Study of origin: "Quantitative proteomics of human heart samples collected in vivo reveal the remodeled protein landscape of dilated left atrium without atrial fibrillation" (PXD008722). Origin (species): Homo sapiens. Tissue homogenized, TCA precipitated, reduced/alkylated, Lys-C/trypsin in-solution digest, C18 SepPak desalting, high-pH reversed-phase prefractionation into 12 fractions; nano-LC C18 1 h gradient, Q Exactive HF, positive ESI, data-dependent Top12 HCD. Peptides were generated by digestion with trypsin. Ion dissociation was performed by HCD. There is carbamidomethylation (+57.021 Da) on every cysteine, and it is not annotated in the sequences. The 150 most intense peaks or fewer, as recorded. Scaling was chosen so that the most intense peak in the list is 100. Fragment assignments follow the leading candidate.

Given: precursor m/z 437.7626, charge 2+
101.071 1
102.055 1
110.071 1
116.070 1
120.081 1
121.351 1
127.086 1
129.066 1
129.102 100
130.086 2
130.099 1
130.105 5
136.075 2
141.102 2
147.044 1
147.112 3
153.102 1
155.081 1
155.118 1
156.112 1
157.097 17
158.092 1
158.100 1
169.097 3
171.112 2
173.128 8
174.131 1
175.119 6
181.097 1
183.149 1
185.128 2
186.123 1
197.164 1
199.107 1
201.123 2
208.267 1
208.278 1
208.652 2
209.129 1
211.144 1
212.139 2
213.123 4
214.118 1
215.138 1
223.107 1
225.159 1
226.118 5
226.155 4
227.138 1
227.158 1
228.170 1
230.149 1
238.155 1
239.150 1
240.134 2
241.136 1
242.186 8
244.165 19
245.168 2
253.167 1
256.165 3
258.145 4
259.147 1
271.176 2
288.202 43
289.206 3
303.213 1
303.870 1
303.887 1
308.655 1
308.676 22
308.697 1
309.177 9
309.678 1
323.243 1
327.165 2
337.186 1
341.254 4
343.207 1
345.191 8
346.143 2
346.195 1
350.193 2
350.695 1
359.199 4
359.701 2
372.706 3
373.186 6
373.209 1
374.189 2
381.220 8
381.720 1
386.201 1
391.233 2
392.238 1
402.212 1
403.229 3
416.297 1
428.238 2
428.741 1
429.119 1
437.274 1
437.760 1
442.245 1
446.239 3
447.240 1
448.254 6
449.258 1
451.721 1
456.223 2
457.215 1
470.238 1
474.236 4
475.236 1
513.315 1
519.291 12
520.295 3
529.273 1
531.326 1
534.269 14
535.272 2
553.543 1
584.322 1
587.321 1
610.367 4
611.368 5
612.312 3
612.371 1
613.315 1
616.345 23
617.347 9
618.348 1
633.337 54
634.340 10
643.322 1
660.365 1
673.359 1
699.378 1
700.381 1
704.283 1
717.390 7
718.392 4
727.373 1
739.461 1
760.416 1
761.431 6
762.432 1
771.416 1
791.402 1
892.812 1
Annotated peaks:
| m/z | ion |
|---|---|
| 633.337 | y5 |
| 288.202 | y2 |
| 534.269 | y4 |
| 634.340 | y5 isotope |
| 381.220 | y6(2+) |
| 242.186 | b2 |
| 761.431 | y6 |
| 175.119 | y1 |
| 474.236 | internal KVMD |
| 341.254 | b3 |
| 289.206 | y2 isotope |
| 372.706 | y6-NH3(2+) |
| 403.229 | y3 |
| 271.176 | y2-NH3 |
| 535.272 | y4 isotope |
| 346.143 | internal VMD |
| 225.159 | b2-NH3 |
| 437.760 | precursor(2+) |
| 323.243 | b3-H2O |
| 475.236 | internal KVMD isotope |
| 381.720 | y6(2+) isotope |
| 762.432 | y6 isotope |
| 158.092 | y1-NH3 |
| 386.201 | y3-NH3 |
| 587.321 | b5 |
| 373.209 | y6-NH3(2+) isotope |
Call: LKVMDLR
Conf.: 99%
PTMs: none
Calculated monoisotopic mass: 873.5106 Da
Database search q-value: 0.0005
Residues whose order the peaks leave open: none
Probable co-eluting peptide: GVTPAGFPK (2+, m/z 437.25): y1 147.112, b2 157.097, y2 244.165, b3 258.145, y3 391.233, y4 448.254, y5 519.291, y6 616.345, y7 717.390, b8 727.373